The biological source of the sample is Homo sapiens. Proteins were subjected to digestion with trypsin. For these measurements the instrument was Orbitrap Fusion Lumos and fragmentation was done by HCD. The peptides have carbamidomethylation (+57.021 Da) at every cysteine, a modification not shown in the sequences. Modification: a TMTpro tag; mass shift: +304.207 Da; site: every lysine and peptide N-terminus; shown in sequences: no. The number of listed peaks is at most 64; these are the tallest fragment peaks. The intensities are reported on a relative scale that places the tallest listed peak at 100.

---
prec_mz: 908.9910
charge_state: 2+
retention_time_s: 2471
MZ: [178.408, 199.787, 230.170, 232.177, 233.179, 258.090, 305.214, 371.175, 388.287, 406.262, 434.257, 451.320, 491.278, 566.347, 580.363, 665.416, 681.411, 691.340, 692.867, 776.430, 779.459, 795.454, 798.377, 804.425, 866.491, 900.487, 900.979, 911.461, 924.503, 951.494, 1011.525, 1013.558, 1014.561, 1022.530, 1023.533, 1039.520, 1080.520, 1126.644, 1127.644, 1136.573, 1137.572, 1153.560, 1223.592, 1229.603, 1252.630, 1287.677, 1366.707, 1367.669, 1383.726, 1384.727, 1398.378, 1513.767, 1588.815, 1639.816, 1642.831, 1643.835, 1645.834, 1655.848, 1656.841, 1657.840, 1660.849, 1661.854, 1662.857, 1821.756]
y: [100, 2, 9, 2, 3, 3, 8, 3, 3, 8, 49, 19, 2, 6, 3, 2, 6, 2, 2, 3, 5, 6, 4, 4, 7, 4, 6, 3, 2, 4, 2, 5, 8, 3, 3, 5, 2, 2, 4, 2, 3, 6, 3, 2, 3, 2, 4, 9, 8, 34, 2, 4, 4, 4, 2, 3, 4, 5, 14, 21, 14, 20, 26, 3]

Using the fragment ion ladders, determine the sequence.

The precursor at m/z 908.9910 with charge 2+ has a neutral mass of 1815.967 Da.

y ladder from the C-terminus, baseline water + proton = 19.018:
y1 451.320: +432.302 = K(+304.21)
y2 580.363: +129.043 = E
y3 681.411: +101.048 = T
y4 795.454: +114.043 = N
y5 866.491: +71.037 = A
y6 1013.558: +147.067 = F
y7 1126.644: +113.086 = L/I
y9 1383.726: +257.082 = a gap consistent with C(+57.02) + P, or E + Q
Delta mass, final y ion to intact peptide (MH+): 433.25 = E with the terminal +304.21

Starting from a proton (1.007), the b series reads from the N-terminus:
b1 434.257: +433.250 = E with the terminal +304.21
b3 691.340: +257.083 = a gap consistent with C(+57.02) + P, or E + Q
b4 804.425: +113.085 = L/I
b5 951.494: +147.069 = F
b6 1022.530: +71.036 = A
b7 1136.573: +114.043 = N
What remains between the final b ion and the whole peptide (MH+, less water)? 662.39 = a stretch of undetermined residues

Sequence with mass gaps: E[gap 257.083]LFANTEK. Read L as L or I.

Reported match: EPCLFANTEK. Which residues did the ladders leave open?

257.083 = PC[Carbamidomethyl] (calculated 257.083)
Total: 1815.969 Da calculated, 1815.967 Da from the precursor.

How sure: high, 99%
Assignments: 434.26 = b1, 451.32 = y1, 305.21 = intact tag, 1383.73 = y9, 406.26 = a1, 866.49 = y5, 795.45 = y4, 681.41 = y3, 1013.56 = y6, 951.49 = b5, 804.43 = b4, 1366.71 = y9-NH3, 580.36 = y2, 1137.57 = b7 iso1, 776.43 = a4, 371.18 = internal PCL, 1022.53 = b6, 1136.57 = b7, 691.34 = b3, 1126.64 = y7